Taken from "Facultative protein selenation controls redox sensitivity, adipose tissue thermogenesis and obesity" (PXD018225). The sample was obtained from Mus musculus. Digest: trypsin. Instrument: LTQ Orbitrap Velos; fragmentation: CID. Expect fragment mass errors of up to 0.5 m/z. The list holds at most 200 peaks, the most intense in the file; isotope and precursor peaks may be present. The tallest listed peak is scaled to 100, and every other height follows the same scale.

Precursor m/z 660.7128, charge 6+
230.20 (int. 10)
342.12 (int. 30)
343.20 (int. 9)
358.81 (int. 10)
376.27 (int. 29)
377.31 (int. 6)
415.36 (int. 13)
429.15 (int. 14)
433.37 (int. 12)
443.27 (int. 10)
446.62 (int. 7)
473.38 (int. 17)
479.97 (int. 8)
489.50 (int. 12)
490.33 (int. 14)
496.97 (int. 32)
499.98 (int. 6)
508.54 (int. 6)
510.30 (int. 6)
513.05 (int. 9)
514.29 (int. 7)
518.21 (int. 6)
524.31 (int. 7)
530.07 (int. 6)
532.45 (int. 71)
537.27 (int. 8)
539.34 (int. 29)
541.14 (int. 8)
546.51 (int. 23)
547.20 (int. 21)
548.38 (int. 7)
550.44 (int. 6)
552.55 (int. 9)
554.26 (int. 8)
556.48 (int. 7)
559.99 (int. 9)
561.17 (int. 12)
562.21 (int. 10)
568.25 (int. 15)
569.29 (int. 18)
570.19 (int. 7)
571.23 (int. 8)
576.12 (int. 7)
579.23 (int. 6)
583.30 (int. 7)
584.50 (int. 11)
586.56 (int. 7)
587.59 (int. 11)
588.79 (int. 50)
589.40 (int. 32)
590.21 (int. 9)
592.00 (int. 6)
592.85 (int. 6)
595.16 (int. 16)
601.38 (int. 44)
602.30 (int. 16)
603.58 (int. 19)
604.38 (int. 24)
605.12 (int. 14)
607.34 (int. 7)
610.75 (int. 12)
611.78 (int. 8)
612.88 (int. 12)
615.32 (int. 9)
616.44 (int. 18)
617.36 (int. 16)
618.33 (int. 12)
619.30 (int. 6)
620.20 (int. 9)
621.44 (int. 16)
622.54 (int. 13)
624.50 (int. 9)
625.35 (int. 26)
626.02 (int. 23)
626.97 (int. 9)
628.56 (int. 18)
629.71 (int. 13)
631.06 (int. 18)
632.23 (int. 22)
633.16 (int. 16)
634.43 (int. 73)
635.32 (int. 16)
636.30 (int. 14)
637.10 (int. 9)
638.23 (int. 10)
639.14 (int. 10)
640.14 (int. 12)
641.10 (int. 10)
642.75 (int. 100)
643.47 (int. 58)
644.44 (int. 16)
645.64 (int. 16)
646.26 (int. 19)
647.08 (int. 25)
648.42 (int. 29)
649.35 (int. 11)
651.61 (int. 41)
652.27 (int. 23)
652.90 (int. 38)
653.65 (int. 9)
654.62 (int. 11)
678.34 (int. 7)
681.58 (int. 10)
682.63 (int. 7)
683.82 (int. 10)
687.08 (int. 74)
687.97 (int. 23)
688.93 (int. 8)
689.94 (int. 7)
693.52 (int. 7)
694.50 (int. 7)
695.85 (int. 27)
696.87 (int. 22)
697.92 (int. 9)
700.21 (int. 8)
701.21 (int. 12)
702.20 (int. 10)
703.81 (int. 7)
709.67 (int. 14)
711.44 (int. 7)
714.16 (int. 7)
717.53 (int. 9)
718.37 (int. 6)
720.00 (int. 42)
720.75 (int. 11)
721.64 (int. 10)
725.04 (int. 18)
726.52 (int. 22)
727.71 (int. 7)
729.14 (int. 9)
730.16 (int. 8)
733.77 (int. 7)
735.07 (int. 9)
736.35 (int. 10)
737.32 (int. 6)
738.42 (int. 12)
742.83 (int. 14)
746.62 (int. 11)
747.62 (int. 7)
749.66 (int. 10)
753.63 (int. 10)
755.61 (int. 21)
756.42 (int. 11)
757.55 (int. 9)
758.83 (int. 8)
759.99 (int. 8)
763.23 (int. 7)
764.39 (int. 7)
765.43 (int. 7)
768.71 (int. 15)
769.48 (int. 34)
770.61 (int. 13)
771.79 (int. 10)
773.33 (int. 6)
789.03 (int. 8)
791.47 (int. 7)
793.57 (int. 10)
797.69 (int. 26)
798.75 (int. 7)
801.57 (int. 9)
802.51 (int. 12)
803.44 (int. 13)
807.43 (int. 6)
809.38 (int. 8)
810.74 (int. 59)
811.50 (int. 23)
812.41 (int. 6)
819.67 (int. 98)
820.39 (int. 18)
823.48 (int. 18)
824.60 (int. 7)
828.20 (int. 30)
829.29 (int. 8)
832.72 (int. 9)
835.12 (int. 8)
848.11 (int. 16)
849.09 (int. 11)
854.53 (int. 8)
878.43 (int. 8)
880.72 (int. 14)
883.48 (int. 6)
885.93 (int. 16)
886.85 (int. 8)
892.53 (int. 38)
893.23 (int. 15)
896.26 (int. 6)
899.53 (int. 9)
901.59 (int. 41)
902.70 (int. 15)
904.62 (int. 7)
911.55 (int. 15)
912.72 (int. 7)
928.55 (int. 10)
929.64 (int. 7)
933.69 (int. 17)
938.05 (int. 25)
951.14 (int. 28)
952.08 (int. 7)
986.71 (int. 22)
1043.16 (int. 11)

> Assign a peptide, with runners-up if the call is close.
{"(tmt)-ILITQEK(tmt)PSADFVALNDC(nem)LQLAYLPSK(tmt)R": "98%"}

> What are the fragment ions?
y2 at 532.45, y6 2+ at 496.97, y9 2+ at 652.90, y15 3+ at 687.08, y17 3+ at 769.48, b11 2+ at 828.20, b12 2+ at 901.59, b14 2+ at 986.71, b15 2+ at 1043.16

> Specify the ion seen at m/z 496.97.
The ion observed at m/z 496.97 is y6 2+. It represents the last 6 residues (YLPSKR), charge 2+.

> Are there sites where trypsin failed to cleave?
1 altogether: after K27.

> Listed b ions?
b11, b12, b14 and b15.

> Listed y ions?
y2, y6, y9, y15 and y17.